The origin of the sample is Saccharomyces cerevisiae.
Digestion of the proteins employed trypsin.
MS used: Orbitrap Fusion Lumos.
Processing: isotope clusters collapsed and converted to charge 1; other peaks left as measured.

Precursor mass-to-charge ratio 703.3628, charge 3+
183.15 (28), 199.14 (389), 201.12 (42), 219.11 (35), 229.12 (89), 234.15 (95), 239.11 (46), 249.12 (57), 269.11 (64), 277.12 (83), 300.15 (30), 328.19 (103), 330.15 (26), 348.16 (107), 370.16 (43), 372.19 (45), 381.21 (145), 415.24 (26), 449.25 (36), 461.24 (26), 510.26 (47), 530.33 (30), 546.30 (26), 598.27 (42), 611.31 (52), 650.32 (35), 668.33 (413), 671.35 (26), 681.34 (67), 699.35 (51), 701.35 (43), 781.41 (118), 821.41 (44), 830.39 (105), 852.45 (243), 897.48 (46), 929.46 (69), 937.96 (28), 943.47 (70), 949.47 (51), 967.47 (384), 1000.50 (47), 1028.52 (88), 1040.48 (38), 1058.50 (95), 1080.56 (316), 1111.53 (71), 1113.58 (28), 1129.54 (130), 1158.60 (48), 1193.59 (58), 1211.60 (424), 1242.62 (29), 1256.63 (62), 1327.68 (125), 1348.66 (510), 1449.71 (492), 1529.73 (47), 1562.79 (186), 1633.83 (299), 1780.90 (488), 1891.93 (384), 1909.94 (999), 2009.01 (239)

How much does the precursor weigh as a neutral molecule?
Applying (m/z − 1.00728) × 3 yields 2107.067 Da.

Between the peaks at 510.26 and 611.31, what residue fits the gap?
For a gap of 101.05, the match is threonine (T), with residue mass 101.05.

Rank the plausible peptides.
VVEFAITHMIDALGTEFSK (prob. 99%)

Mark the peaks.
  1909.94 y17
  1348.66 y12
  1449.71 y13
  1780.90 y16
  1211.60 y11
  668.33 y6
  199.14 b2
  1891.93 y17-H2O
  967.47 y9
  1080.56 y10
  1633.83 y15
  852.45 y8
  2009.01 y18
  1562.79 y14
  381.21 y3
  1327.68 b12
  781.41 y7
  348.16 int(EFA)
  328.19 b3
  234.15 y2
  229.12 int(VE)
  1028.52 b9
  277.12 int(EF)
  269.11 int(HM)
  1256.63 b11
  1193.59 y11-H2O
  249.12 int(EF-CO)
  611.31 y5
  949.47 y9-H2O
  510.26 y4
  239.11 int(TH)
  897.48 b8
  370.16 int(THM)
  201.12 int(VE-CO)
  449.25 b8(2+)
  650.32 y6-H2O
  219.11 int(FA)
  546.30 b5
  330.15 int(EFA-H2O)
  461.24 int(EFAI)

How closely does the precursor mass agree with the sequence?
The m/z calculates to 703.3626, so the error is +0.3 ppm.

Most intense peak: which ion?
m/z 1909.94 is assigned as y17, that is, the last 17 residues (EFAITHMIDALGTEFSK), charge 1+.

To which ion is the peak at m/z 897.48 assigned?
The peak at m/z 897.48 is the ion b8, which here means the first 8 residues (VVEFAITH), charge 1+.